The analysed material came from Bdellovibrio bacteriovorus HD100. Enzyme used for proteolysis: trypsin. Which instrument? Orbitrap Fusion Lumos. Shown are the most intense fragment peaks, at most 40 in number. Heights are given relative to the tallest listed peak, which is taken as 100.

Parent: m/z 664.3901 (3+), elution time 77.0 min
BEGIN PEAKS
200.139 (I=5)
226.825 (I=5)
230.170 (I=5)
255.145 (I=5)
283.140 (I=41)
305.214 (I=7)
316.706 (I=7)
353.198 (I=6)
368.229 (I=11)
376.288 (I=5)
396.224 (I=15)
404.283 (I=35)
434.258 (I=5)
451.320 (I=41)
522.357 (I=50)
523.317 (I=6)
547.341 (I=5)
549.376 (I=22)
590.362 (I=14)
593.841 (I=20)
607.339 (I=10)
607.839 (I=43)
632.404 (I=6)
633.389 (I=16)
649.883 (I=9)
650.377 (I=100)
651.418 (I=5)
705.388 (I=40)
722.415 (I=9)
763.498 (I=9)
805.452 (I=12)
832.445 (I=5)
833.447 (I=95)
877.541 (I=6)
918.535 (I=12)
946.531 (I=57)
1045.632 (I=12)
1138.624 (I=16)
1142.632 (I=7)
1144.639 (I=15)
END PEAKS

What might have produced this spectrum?
  (tmtpro)-VWDQIPANIQAK(tmtpro)	0.99

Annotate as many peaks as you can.
ion	m/z
b4	833.447
b5	946.531
y2	522.357
int. PAN	283.140
y1	451.320
b3	705.388
b1	404.283
y3-NH3	633.389
int. IPAN	396.224
b2	590.362
y7	1045.632
a5	918.535
a4	805.452
y4	763.498
tag ion	305.214
y5	877.541
y3-H2O	632.404
y7++	523.317
a1	376.288

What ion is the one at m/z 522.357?
Assignment for m/z 522.357: y2, i.e. the last 2 residues (AK), charge 1+.

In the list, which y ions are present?
y1, y2, y4, y5 and y7.